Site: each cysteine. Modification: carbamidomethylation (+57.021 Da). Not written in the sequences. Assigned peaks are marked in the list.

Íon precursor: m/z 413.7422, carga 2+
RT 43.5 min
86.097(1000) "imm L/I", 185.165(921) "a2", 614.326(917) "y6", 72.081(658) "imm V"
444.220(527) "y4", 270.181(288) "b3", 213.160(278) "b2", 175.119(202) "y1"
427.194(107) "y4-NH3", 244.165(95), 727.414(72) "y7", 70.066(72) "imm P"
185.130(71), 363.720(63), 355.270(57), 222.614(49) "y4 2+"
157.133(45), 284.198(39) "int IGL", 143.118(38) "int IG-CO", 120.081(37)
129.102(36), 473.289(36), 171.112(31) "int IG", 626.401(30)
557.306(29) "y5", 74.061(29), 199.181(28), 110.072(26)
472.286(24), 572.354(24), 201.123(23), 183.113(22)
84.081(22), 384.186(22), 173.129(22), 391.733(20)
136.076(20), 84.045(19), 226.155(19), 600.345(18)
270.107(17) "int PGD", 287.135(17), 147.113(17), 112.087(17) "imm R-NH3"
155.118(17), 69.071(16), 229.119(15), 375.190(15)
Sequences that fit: {"VIGLPGDR": "secure"}
Modifications: none | Calculated monoisotopic mass: 825.4709 Da | Mass error: -1.2 ppm | Intensity explained: 85% | Precursor neutral mass: 825.470 Da | Stretches of unproven order: P5-D7

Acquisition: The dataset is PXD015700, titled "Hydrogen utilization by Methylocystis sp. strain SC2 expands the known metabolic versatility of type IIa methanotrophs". The biological material was derived from Methylocystis hydrogenophila. Conditions of this sample: strain: SC2; material: cells. The protein sample was treated with trypsin for digestion. Spectra were acquired on Q Exactive.